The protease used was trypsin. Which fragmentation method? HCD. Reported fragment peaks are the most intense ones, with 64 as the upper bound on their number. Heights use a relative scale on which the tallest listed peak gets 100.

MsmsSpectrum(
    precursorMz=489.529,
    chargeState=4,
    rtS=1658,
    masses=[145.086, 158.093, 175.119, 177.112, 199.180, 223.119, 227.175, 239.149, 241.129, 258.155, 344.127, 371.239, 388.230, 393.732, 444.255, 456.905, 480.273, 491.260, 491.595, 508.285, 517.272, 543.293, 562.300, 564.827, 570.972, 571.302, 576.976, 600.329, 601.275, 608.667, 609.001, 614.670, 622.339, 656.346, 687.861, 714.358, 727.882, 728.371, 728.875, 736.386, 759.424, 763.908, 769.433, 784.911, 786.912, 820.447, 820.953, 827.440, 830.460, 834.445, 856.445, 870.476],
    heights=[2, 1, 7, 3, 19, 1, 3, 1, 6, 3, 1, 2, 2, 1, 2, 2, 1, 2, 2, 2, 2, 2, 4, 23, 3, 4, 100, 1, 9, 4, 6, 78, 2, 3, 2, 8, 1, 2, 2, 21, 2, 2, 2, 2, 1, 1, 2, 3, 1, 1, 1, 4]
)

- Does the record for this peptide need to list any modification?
  None.

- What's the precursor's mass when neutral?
  Neutral mass = 4 × (m/z − 1.00728) = 1954.087 Da.

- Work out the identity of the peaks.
  175.12  y1 +R
388.23  y3 +NV
517.27  y4 +E
393.73  y6²⁺ +LR
444.26  y7²⁺ +T
508.29  y8²⁺ +Q
564.83  y9²⁺ +L
622.34  y10²⁺ +D
687.86  y11²⁺ +M
736.39  y12²⁺ +P
491.26  y12³⁺
543.29  y13³⁺ +R
576.98  y14³⁺ +T
614.67  y15³⁺ +I
227.18  b2 +II
827.44  b7
480.27  b12³⁺
158.09  y1-NH3
656.35  y5-NH3
769.43  y6-NH3
870.48  y7-NH3
856.45  y14-NH3²⁺
199.18  a2
258.16  int(TR)
344.13  int(PMD)
371.24  int(ITR)
491.60  y12³⁺ iso1

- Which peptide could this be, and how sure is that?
  1) IITRPMDLQTLRENVR: firm, 99%

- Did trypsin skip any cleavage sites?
  1 in total, after R12.

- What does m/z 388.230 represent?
  That's y3 at m/z 388.230, in other words the last 3 residues (NVR), charge 1+.

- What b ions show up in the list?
  b2, b7 and b12.

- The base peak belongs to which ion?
  The ion at m/z 576.976 is y14³⁺, corresponding to the last 14 residues (TRPMDLQTLRENVR), charge 3+.